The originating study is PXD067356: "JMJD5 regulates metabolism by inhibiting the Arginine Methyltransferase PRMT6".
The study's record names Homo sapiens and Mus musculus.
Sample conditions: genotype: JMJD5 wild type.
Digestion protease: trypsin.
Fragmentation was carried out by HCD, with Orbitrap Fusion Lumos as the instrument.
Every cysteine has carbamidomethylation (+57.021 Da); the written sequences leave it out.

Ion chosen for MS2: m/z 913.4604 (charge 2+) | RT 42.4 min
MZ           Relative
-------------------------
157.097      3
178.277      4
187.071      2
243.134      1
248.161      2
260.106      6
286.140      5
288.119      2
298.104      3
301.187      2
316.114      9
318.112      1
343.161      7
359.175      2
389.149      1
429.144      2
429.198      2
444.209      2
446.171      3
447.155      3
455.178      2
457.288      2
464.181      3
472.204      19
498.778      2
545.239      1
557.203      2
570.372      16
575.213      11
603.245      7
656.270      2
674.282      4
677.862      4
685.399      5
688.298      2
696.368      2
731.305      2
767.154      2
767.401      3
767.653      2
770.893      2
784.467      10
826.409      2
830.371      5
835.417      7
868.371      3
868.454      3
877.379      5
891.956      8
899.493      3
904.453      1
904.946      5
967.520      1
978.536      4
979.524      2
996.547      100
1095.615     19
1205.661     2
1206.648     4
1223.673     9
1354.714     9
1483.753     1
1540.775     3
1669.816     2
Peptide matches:
1. [Carbamyl]-IEGEMQVPDVDIRGPK [very likely, 85%]
Modifications: carbamylation on the N-terminus; Chemical formula: C77H128N22O27S; Calculated monoisotopic mass: 1824.9040 Da; Mass error: +1.2 ppm; Backbone bonds with an ion: 13 of 15; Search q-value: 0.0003; Protein: Neuroblast differentiation-associated protein AHNAK (AHNAK, Q09666); Neutral mass: 1824.906 Da
Ion assignments: 157.097 (b1), 187.071 (int. EG), 260.106 (int. MQ), 286.140 (b2), 298.104 (int. EGE-18), 301.187 (y3), 316.114 (int. EGE), 318.112 (int. GEM), 343.161 (b3), 359.175 (int. MQV), 389.149 (int. EMQ), 444.209 (a4), 446.171 (int. GEMQ), 447.155 (int. EGEM), 457.288 (y4), 472.204 (b4), 498.778 (y9^2+), 570.372 (y5), 603.245 (b5), 677.862 (y12^2+), 685.399 (y6), 696.368 (int. PDVDIR), 731.305 (b6), 770.893 (y14^2+), 784.467 (y7), 826.409 (y15-18^2+), 830.371 (b7), 835.417 (y15^2+), 899.493 (y8), 904.453 (p-18^2+), 904.946 (p-17^2+), 978.536 (y9-18), 979.524 (y9-17), 996.547 (y9), 1095.615 (y10), 1205.661 (y11-18), 1206.648 (y11-17), 1223.673 (y11), 1354.714 (y12), 1483.753 (y13), 1540.775 (y14), 1669.816 (y15)